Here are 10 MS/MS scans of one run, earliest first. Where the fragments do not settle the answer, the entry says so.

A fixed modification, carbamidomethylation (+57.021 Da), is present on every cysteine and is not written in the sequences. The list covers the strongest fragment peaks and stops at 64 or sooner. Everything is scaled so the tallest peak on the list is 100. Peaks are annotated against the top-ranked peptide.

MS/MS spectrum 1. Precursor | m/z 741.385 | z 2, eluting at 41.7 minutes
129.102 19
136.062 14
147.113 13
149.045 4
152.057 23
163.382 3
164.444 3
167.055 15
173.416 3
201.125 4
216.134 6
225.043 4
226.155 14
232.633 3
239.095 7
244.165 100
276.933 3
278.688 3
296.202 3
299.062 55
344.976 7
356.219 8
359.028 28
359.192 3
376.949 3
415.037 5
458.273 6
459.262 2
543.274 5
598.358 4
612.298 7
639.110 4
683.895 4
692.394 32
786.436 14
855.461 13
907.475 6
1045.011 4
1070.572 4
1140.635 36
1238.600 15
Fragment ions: 147.11 y1 +K, 244.17 y2 +P, 359.19 y3 +D, 786.44 y7, 201.13 b2 +IS, 1238.60 b11, 129.10 y1-H2O, 226.16 y2-H2O, 855.46 y8-H3PO4, 598.36 b6-H3PO4, 1140.64 b11-H3PO4, 692.39 parent-H3PO4^2+, 216.13 int. SK, 543.27 int. PTKTD
Interpretation: ISLSKS[+79.9663]PTKTDPK
Certainty: fairly confident
Elemental formula: C61H109N16O24P
Share of listed intensity explained: 55%
Protein: DBIRD complex subunit ZNF326 (ZNF326, Q5BKZ1)
Position in protein: 265-277
Taxon: Homo sapiens
Measured neutral mass: 1480.755 Da

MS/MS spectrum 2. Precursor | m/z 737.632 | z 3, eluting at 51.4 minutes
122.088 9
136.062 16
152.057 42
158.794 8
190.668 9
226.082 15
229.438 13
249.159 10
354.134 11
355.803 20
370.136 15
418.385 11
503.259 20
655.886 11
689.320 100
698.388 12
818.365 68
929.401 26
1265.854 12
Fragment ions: 503.26 y4, 689.32 y6 +GE, 818.37 y7 +E, 929.40 y8-NH3, 226.08 b2-H2O, 370.14 b4-H2O
Interpretation: ENSGPVENGVS[+79.9663]DQEGEEQAR
Certainty: doubtful
Also possible: ENS[+79.9663]GPVENGVSDQEGEEQAR - doubtful
Measured neutral mass: 2209.874 Da

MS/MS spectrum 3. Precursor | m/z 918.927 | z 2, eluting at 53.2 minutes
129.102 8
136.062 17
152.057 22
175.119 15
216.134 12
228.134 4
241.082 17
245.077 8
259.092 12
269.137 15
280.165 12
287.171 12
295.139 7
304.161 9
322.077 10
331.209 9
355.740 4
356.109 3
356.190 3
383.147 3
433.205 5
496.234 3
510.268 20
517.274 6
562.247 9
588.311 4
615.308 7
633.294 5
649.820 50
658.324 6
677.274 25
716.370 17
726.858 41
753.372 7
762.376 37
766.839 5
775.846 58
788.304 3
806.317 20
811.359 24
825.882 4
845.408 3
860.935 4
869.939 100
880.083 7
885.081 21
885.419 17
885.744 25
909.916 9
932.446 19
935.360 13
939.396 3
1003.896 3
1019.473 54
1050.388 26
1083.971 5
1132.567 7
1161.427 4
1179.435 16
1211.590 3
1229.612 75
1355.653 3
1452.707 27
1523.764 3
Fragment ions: 175.12 y1 +R, 331.21 y3 +GV, 517.27 y5 +GE, 588.31 y6 +A, 716.37 y8 +GA, 845.41 y9 +E, 932.45 y10 +S, 1019.47 y11 +S, 1132.57 y12 +L, 1229.61 y13 +P, 615.31 y13^2+, 775.85 y16^2+ +PGS[+79.9663], 811.36 y17^2+ +A, 216.13 b2 +SK, 287.17 b3 +A, 1211.59 y13-H2O, 649.82 y14-H3PO4^2+, 1355.65 y15-H3PO4, 1452.71 y16-H3PO4, 726.86 y16-H3PO4^2+, 766.84 y16-H2O^2+, 762.38 y17-H3PO4^2+, 510.27 b6-H3PO4, 869.94 parent-H3PO4^2+, 909.92 parent-H2O^2+, 322.08 int. PGS[+79.9663]
Interpretation: SKAPGS[+79.9663]PLSSEGAAGEGVR
Certainty: confident
Elemental formula: C72H122N23O31P
Share of listed intensity explained: 62%
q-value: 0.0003
Protein: CapZ-interacting protein (RCSD1, Q6JBY9)
Position in protein: 211-229
Taxon: Homo sapiens
Measured neutral mass: 1835.839 Da

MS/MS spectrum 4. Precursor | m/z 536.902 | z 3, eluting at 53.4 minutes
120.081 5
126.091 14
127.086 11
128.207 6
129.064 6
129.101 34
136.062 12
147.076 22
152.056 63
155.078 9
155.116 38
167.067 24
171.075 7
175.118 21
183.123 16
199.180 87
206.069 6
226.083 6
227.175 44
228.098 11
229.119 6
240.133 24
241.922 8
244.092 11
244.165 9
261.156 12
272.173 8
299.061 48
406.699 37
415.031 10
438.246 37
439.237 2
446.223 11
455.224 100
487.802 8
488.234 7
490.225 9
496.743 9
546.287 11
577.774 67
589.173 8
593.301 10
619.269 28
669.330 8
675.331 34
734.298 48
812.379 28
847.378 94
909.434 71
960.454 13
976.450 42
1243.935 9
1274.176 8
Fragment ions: 175.12 y1 +R, 546.29 y4 +ELE, 675.33 y5 +E, 812.38 y6 +H, 406.70 y6^2+, 909.43 y7 +P, 455.22 y7^2+, 577.77 y10^2+ +GST, 446.22 y7-H2O^2+, 496.74 y8-H2O^2+, 244.09 b3-H3PO4
Interpretation: SS[+79.9663]SLGSTPHEELER
Certainty: tentative
Also possible: S[+79.9663]SSLGSTPHEELER - doubtful; SSS[+79.9663]LGSTPHEELER - doubtful
Protein: Eukaryotic translation initiation factor 4E transporter (EIF4ENIF1, Q9NRA8)
Position in protein: 351-364
Taxon: Homo sapiens
Measured neutral mass: 1607.684 Da

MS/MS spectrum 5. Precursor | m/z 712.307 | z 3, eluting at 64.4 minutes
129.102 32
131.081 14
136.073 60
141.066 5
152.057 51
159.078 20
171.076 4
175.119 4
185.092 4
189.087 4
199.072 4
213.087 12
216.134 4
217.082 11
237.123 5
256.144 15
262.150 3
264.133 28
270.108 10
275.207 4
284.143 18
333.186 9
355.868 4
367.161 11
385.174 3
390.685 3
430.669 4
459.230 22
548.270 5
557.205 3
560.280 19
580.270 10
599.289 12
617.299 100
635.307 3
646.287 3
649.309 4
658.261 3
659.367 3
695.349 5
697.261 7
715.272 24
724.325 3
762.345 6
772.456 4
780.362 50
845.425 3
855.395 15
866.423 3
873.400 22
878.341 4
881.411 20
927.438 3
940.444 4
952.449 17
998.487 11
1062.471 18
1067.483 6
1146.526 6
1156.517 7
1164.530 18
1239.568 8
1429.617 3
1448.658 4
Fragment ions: 175.12 y1 +R, 262.15 y2 +S, 333.19 y3 +A, 557.21 y5 +GS[+79.9663], 658.26 y6 +T, 715.27 y7 +G, 878.34 y8 +Y, 159.08 b2 +AS, 873.40 b8, 1156.52 b11 +PDA, 459.23 y5-H3PO4, 560.28 y6-H3PO4, 617.30 y7-H3PO4, 697.26 y7-H2O, 780.36 y8-H3PO4, 390.69 y8-H3PO4^2+, 430.67 y8-H2O^2+, 881.41 y9-H3PO4, 1164.53 y12-H3PO4, 724.33 y14-H3PO4^2+, 141.07 b2-H2O, 270.11 b3-H2O, 855.40 b8-H2O, 952.45 b9-H2O, 1067.48 b10-H2O, 1239.57 b12-H2O, 131.08 a2, 185.09 int. PD-CO, 189.09 int. SE-CO, 199.07 int. SE-H2O, 213.09 int. PD, 216.13 int. SK, 217.08 int. SE, 136.07 immonium Y
Interpretation: ASESSKPWPDATYGTGS[+79.9663]ASR
Certainty: confident
Elemental formula: C87H132N25O36P
Share of listed intensity explained: 65%
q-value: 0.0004
Protein: Thyroid hormone receptor-associated protein 3 (THRAP3, Q9Y2W1)
Position in protein: 216-235
Taxon: Homo sapiens
Measured neutral mass: 2133.899 Da

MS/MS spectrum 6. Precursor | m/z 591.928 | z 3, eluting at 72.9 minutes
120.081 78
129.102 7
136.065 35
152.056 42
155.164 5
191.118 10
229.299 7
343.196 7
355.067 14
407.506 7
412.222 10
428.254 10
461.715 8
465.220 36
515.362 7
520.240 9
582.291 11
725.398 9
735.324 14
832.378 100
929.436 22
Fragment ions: 520.24 y4, 735.32 y6 +SQ, 832.38 y7 +P, 929.44 y8 +P, 465.22 y8^2+, 343.20 int. LTQ, 120.08 immonium F
Interpretation: TS[+79.9663]SLTQFPPSQSEER
Certainty: doubtful
Also possible: TSS[+79.9663]LTQFPPSQSEER - doubtful; T[+79.9663]SSLTQFPPSQSEER - doubtful; TSSLT[+79.9663]QFPPSQSEER - doubtful
Protein: Ran-binding protein 3 (RANBP3, Q9H6Z4)
Position in protein: 124-138
Taxon: Homo sapiens
Measured neutral mass: 1772.762 Da

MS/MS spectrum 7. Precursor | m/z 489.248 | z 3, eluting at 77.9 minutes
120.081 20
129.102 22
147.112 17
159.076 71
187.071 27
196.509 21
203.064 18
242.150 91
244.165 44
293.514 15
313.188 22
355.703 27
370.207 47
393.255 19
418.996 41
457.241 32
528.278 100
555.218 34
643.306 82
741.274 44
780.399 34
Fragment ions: 147.11 y1 +K, 244.17 y2 +P, 555.22 y5 +SGS[+79.9663], 741.27 y7 +DA, 242.15 b2 +IQ, 129.10 y1-H2O, 313.19 y3-H3PO4, 370.21 y4-H3PO4, 457.24 y5-H3PO4, 528.28 y6-H3PO4, 643.31 y7-H3PO4, 159.08 int. AS, 187.07 int. DA
Interpretation: IQIVTAVDASGS[+79.9663]PK
Certainty: confident
Elemental formula: C60H105N16O24P
Share of listed intensity explained: 76%
Protein: Nuclear receptor subfamily 2 group C member 2 (NR2C2, P49116)
Position in protein: 35-48
Taxon: Homo sapiens
Measured neutral mass: 1464.722 Da

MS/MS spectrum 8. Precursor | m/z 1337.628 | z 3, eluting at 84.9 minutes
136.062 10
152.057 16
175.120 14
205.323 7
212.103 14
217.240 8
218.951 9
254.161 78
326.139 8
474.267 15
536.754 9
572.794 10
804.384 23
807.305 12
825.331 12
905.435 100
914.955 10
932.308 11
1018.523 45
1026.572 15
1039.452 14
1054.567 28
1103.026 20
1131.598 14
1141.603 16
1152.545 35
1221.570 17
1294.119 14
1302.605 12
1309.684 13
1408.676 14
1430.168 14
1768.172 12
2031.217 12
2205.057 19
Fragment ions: 175.12 y1 +R, 474.27 y4 +AVE, 804.38 y7 +SQD, 905.44 y8 +T, 1018.52 y9 +I, 1131.60 y10 +L, 2205.06 y21, 1103.03 y21^2+, 1302.61 y25^2+, 1430.17 y28^2+ +SPA, 254.16 b2 +RP, 1039.45 b9, 1152.55 b10 +I, 825.33 b7-H2O, 1054.57 b10-H3PO4, 1141.60 b11-H3PO4, 1221.57 b11-H2O, 1309.68 b13-H3PO4, 212.10 int. PN
Interpretation: RPSFSST[+79.9663]PVISPAPNSTPANSNTNSNSSLITSQDAVER
Certainty: doubtful
Also possible: RPSFS[+79.9663]STPVISPAPNSTPANSNTNSNSSLITSQDAVER - doubtful; RPS[+79.9663]FSSTPVISPAPNSTPANSNTNSNSSLITSQDAVER - doubtful; RPSFSS[+79.9663]TPVISPAPNSTPANSNTNSNSSLITSQDAVER - doubtful
Protein: Protein strawberry notch homolog 1 (SBNO1, A3KN83)
Position in protein: 813-850
Taxon: Homo sapiens
Measured neutral mass: 4009.862 Da

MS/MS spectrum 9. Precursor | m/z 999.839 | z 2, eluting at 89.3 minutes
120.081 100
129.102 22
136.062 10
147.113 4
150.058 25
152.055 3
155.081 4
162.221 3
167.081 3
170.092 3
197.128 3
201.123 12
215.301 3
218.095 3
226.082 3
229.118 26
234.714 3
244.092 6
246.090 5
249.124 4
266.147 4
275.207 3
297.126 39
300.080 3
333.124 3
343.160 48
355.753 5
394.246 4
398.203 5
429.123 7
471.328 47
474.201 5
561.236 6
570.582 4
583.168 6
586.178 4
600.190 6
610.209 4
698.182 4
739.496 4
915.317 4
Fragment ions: 150.06 y1 +M, 297.13 y2 +F, 229.12 b2 +VE, 343.16 b3 +N, 474.20 b4 +M, 561.24 b5 +S, 201.12 a2, 218.10 int. NM-CO, 226.08 int. EN-H2O, 244.09 int. EN, 246.09 int. NM, 333.12 int. NMS, 120.08 immonium F
Interpretation: VENMSSNQDGNDS[+79.9663]DEFM
Certainty: leaning
Also possible: VENMSS[+79.9663]NQDGNDSDEFM - doubtful
Protein: Coiled-coil domain-containing protein 25 (CCDC25, Q86WR0)
Position in protein: 192-208
Taxon: Homo sapiens
Measured neutral mass: 1997.663 Da

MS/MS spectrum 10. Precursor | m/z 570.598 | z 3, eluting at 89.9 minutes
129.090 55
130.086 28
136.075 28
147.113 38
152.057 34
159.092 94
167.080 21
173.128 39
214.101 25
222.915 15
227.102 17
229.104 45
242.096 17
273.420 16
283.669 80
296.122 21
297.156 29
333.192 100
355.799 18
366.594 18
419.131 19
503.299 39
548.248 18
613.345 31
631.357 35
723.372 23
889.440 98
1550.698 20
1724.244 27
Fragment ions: 147.11 y1 +K, 333.19 y2 +W, 503.30 y4 +GL, 631.36 y5 +Q, 889.44 y7 +EE, 130.09 y1-NH3, 297.16 b3-H2O, 723.37 b7-H3PO4, 173.13 a2, 227.10 int. PE, 159.09 immonium W
Interpretation: ISNLS[+79.9663]PEEEQGLWK
Certainty: tentative
Also possible: IS[+79.9663]NLSPEEEQGLWK - doubtful
Protein: Protein FAM76B (FAM76B, Q5HYJ3)
Position in protein: 189-202
Taxon: Homo sapiens
Measured neutral mass: 1708.772 Da

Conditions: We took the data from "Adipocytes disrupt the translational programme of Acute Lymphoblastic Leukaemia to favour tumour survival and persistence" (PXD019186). Organism(s): Homo sapiens. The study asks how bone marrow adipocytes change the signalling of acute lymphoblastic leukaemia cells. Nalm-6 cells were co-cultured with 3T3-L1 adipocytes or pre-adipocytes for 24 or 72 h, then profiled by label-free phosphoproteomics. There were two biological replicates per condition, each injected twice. Conditions of this sample: strain: Nalm-6; material: leukaemia cells isolated from co-culture; health: acute lymphoblastic leukaemia; medium: RPMI 1640 with 10% FBS; extract: phosphopeptides (TiO2 enrichment). Protease: trypsin. Spectrometer: Q Exactive.